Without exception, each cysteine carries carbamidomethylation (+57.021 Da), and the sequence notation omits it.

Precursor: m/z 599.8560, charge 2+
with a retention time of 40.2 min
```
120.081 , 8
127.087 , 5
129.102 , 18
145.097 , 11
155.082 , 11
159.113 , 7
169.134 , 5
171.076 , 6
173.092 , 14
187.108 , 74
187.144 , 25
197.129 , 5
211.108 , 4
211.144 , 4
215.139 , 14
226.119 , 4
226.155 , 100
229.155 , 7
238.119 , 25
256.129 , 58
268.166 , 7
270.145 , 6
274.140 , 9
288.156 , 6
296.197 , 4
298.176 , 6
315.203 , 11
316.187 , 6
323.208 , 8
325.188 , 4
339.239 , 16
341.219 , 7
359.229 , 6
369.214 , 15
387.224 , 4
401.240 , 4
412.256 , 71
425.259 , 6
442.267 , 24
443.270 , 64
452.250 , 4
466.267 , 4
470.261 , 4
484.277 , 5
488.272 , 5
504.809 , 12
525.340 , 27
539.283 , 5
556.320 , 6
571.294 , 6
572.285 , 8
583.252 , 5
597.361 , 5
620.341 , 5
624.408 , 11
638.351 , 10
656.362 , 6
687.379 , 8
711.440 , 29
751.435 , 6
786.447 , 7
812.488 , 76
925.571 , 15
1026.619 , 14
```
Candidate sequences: {"ATTITSVLPKPA": "99%"}
Elemental formula: C54H95N13O17; Monoisotopic mass: 1197.6969 Da; Error: +0.5 ppm; Explained intensity: 70%; Cleavages seen: 9 of 11; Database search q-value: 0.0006; Protein match: Carbamoyl-phosphate synthase [ammonia], mitochondrial (CPS1, P31327); Neutral mass: 1197.697 Da; Termini: one end was not made by the enzyme; Stretches of unproven order: A1-T2, P11-A12
Peaks accounted for:
- a2+, 145.10
- b2-H2O+, 155.08
- b2+, 173.09
- y2+, 187.11
- int(TI-CO), 187.14
- int(TI-H2O), 197.13
- int(LP), 211.14
- int(TI), 215.14
- int(PK), 226.16
- b3-H2O+, 256.13
- int(TSV-H2O), 270.15
- b3+, 274.14
- int(TSV), 288.16
- y3-NH3+, 298.18
- y3+, 315.20
- int(TTI), 316.19
- int(PKP), 323.21
- int(LPK), 339.24
- a4+, 359.23
- b4-H2O+, 369.21
- b4+, 387.22
- int(ITSV), 401.24
- y4+, 412.26
- b5-H2O+, 470.26
- b5+, 488.27
- y10-H2O++, 504.81
- y5+, 525.34
- y6+, 624.41
- b7-H2O+, 656.36
- y7+, 711.44
- y8+, 812.49
- y9+, 925.57
- y10+, 1026.62

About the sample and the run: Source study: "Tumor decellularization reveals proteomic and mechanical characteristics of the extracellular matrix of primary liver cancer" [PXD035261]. Species sampled: Homo sapiens. The digest was prepared with trypsin. Mass spectrometer: Orbitrap Fusion Lumos. Fragmentation method: HCD.